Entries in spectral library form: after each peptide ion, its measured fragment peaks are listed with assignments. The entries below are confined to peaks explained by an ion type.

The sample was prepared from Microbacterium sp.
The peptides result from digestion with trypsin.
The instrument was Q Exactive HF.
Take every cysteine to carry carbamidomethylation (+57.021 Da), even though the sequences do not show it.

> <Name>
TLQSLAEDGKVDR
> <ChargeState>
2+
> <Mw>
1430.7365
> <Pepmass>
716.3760
#m/e,Rel. Int.,label
101.071,540,imm. Q
112.087,10,imm. R-NH3
173.129,12,int. SL-CO
175.119,362,y1
187.144,999,a2
188.103,43,int. QS-CO
198.088,123,int. QS-H2O
201.088,22,int. AE
201.123,26,int. SL
215.139,322,b2
216.098,137,int. QS
242.150,70,int. LQ
290.144,49,y2
311.171,56,int. LQS-H2O
325.187,12,b3-H2O
329.182,61,int. LQS
343.198,126,b3
389.213,69,y3
400.221,11,int. QSLA
412.220,110,b4-H2O
430.229,88,b4
515.319,24,a5
525.304,32,b5-H2O
543.314,13,b5
574.331,345,y5
596.339,11,b6-H2O
600.306,49,y11-H2O++
600.795,34,y11-NH3++
609.312,22,y11++
689.357,180,y6
800.393,32,y7-H2O
818.400,291,y7
871.432,28,y8-H2O
889.438,729,y8
915.441,10,b9
1002.521,278,y9
1071.539,38,y10-H2O
1089.553,658,y10
1199.603,46,y11-H2O
1200.590,123,y11-NH3
1217.613,247,y11
1257.631,25,b12
$$$$
Match probability: 99%